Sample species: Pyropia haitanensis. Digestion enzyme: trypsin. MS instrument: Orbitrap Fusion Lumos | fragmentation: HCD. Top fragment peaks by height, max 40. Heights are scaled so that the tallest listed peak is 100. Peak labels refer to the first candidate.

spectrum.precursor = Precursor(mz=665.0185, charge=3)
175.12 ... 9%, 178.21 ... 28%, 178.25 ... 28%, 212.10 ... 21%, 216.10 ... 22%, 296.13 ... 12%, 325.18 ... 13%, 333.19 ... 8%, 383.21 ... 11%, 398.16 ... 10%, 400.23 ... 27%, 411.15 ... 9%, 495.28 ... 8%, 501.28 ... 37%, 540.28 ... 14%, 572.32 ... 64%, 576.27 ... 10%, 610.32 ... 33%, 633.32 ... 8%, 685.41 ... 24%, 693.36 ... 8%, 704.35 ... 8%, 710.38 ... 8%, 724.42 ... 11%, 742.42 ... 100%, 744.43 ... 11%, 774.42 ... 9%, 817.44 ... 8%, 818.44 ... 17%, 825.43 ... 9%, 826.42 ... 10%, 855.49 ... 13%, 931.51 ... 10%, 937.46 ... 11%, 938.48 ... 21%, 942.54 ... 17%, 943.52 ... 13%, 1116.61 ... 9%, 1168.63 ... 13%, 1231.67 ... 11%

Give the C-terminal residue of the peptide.
Arginine, R.

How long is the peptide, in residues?
Peptide length = 19 residues.

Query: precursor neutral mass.
1992.034 Da, found by subtracting 1.00728 from the m/z and multiplying the difference by 3.

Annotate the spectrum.
175.12 -> y1, 212.10 -> internal NP, 216.10 -> b2, 296.13 -> b3-NH3, 383.21 -> y3-NH3, 400.23 -> y3, 501.28 -> y4, 540.28 -> b5, 572.32 -> y5, 610.32 -> internal PNIGLD, 685.41 -> y6, 693.36 -> b7-NH3, 710.38 -> b7, 742.42 -> y7, 942.54 -> y9, 1168.63 -> y11

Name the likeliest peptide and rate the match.
TNPNIGLDPESLGLATPQR - 0.99